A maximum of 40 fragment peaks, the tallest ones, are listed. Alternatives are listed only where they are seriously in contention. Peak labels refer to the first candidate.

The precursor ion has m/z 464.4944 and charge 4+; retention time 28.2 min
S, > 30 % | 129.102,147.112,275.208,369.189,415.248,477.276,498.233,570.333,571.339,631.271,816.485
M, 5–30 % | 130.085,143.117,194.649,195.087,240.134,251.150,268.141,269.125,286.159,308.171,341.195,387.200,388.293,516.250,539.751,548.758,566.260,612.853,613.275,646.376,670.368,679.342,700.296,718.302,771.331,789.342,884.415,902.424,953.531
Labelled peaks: y1+ +K (147.112); y2+ +K (275.208); y3+ +L (388.293); y3++ (194.649); y5+ +EE (646.376); y7+ +GI (816.485); y8+ +H (953.531); y8++ (477.276); y11++ +SAL (612.853); y12++ +D (670.368); b3+ +ERT (387.200); b4+ +E (516.250); b5+ +D (631.271); b6+ +S (718.302); b7+ +A (789.342); b8+ +L (902.424); b10++ +HG (548.758); y1-H2O+ (129.102); y1-NH3+ (130.085); b2-H2O+ (268.141); b2-NH3+ (269.125); b3-H2O+ (369.189); b4-H2O+ (498.233); b6-H2O+ (700.296); b7-H2O+ (771.331); b8-H2O+ (884.415); b10-H2O++ (539.751); int(HG) (195.087); int(LH) (251.150); int(LHG) (308.171)
Peptide matches:
#1 ERTEDSALHGIEELKK	99%
Chemical formula: C78H131N23O29
Matched intensity: 75%
Bonds covered: 12 of 15
Protein match: Glucokinase regulatory protein (Gckr, Q91X44)
Species: Mus musculus
Order taken from the database: E1-T3

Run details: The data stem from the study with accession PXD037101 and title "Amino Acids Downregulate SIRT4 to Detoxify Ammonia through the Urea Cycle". The material is from Mus musculus. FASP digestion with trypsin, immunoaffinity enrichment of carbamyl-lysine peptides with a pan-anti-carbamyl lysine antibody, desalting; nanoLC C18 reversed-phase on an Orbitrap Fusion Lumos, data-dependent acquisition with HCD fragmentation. Experimental condition: material: liver; extract: carbamyl-lysine peptide immunoenrichment. Digestion: trypsin. Instrument: Orbitrap Fusion Lumos, HCD.